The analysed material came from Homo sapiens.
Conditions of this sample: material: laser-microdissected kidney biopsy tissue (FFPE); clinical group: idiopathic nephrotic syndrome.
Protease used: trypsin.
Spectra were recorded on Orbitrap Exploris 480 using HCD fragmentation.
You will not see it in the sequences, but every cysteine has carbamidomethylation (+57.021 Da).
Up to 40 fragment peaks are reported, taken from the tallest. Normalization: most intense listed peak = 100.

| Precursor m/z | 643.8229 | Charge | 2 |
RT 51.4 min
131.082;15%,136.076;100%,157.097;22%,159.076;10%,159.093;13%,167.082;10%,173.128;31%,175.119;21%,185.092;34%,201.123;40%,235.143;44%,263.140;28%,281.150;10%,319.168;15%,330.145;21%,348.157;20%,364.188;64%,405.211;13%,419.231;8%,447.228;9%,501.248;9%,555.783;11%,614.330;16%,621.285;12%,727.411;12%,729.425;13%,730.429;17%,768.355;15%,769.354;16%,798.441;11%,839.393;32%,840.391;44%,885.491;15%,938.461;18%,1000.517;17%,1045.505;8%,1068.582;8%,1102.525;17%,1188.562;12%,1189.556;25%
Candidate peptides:
#1 SAQDSALLYYR 0.99
Modifications: none; Elemental formula: C57H87N15O19; Matched intensity: 28%; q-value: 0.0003; Protein: Laminin subunit alpha-5 (LAMA5, O15230); Position in protein: 3155-3165; Organism: Homo sapiens; Measured neutral mass: 1285.631 Da; Cleavage: one end was not made by the enzyme; Stretches of unproven order: S1-A2
Ions assigned:
175.119,y1
501.248,y3
614.330,y4
727.411,y5
798.441,y6
885.491,y7
1000.517,y8
159.076,b2
555.783,y9-H2O++
131.082,a2
136.076,imm. Y